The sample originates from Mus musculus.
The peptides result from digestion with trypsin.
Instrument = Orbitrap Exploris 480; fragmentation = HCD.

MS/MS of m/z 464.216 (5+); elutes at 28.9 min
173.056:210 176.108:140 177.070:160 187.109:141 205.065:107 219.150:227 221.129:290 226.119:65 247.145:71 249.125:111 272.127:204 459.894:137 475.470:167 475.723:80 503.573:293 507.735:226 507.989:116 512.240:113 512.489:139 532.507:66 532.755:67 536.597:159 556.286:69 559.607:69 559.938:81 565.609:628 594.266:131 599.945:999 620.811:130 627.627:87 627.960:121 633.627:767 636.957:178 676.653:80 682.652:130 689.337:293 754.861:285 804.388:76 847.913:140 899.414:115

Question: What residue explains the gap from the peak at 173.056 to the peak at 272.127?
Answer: Observed 99.071, residue mass 99.068, matched to valine (V).

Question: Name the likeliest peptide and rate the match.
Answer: GDVFTCSVMHEALHNHYTQK (very strong)

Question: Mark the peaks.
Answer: 173.056 is b2 | 177.070 is internal TC-CO | 187.109 is internal SV | 205.065 is internal TC | 219.150 is internal VF-CO | 221.129 is internal FT-CO | 226.119 is y5^3+ | 247.145 is internal VF | 249.125 is internal FT | 272.127 is b3 | 459.894 is y11^3+ | 503.573 is y12^3+ | 536.597 is y13^3+ | 556.286 is y9^2+ | 565.609 is y14^3+ | 599.945 is y15^3+ | 620.811 is y10^2+ | 633.627 is y16^3+ | 682.652 is y17^3+ | 689.337 is y11^2+ | 754.861 is y12^2+ | 804.388 is y13^2+ | 847.913 is y14^2+ | 899.414 is y15^2+

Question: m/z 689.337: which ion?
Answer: Assignment for m/z 689.337: y11^2+, i.e. the last 11 residues (HEALHNHYTQK), charge 2+.